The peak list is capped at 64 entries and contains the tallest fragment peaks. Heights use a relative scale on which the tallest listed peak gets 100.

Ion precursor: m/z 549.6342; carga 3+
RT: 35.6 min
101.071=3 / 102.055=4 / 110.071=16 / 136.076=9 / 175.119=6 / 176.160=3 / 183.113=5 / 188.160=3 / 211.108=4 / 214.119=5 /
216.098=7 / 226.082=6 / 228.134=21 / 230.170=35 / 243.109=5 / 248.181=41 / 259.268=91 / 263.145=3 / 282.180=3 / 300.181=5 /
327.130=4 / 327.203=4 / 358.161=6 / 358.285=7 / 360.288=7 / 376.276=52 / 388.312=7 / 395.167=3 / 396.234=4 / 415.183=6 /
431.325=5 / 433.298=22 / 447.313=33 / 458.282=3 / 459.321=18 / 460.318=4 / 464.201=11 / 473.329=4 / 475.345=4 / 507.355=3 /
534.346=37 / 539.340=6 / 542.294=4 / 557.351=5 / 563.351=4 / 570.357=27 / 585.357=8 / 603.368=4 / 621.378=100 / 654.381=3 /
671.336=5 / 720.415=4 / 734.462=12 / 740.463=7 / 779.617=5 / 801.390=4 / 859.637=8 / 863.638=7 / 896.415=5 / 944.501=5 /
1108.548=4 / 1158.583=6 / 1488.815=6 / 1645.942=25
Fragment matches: y1 +K[TMT6plex] = 376.28, y2 +A = 447.31, y3 +S = 534.35, y4 +S = 621.38, y5 +I = 734.46, b2 +IN = 228.13, b3 +V = 327.20, b5 +NT = 542.29, b6 +E = 671.34, y4-H2O = 603.37, b2-NH3 = 211.11, b8-NH3 = 896.42, Q immonium = 101.07, E immonium = 102.06, tag ion = 230.17
Call: INVNTENQISSAK[TMT6plex] (confident, 99%)
Chemical formula: C66[13C]4H120N19[15N]O25
Precursor mass error: -1.8 ppm
Explained intensity: 41%
Backbone bonds with an ion: 9 of 12
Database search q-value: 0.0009
From protein: Probable fructose-bisphosphate aldolase (fbaA, P13243)
Location: 230-242
Species: Bacillus subtilis
Residues whose order the peaks leave open: I1-N2, N4-T5, N7-Q8

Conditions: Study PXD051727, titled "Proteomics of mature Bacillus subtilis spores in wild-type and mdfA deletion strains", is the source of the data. Organism(s): Bacillus subtilis PY79. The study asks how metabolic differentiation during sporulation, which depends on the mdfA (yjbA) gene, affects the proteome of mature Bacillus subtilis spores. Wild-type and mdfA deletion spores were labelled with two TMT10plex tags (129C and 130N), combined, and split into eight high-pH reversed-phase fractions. The peptides result from digestion with trypsin. Instrument = Orbitrap Fusion.